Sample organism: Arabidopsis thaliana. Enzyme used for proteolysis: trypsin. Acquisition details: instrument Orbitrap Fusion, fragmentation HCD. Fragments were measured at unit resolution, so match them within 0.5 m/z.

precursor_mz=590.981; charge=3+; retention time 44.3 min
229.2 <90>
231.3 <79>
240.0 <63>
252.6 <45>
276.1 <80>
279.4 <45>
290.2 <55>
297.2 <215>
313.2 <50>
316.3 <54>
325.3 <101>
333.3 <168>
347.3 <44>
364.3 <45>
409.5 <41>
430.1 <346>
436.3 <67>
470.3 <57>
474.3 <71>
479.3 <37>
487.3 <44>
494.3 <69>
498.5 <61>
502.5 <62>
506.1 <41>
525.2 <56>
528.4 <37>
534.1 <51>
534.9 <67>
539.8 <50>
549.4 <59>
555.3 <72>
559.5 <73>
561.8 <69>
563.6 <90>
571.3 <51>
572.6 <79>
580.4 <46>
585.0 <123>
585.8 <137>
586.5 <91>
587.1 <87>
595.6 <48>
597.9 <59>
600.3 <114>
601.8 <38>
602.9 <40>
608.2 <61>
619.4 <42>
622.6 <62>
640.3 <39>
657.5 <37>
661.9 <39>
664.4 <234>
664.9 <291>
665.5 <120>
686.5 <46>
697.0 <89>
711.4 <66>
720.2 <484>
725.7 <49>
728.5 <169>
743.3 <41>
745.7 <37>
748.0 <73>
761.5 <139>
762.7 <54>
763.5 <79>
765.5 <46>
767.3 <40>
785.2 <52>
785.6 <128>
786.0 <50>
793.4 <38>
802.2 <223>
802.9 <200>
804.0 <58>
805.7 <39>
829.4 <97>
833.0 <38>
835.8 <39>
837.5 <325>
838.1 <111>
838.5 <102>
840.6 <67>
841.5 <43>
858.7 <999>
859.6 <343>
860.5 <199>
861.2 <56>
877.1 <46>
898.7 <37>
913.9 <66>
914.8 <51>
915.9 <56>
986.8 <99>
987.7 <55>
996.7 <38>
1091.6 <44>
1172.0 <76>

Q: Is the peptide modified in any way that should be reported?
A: Modifications to report: none.

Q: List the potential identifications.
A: PAFQGVGQKPGTEIWR (99%)

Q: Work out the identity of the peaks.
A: y(7) 858.7; y(7)(2+) 430.1; y(7) 13C 859.6; y(15)(2+) 837.5; y(12)(2+) 664.4; y(14)(2+) 802.2; y(13)(2+) 728.5; y(6) 761.5; b(8) 785.6; b(12)(2+) 585.0; b(6) 600.3; y(8) 986.8; b(14)-H2O(2+) 697.0; y(3) 474.3; y(7)-H2O 840.6; y(8) 13C 987.7; b(3) 316.3; y(5)-H2O 686.5; y(7)-H2O 13C 841.5; b(7) 657.5

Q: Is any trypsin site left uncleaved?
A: Missed sites: 0.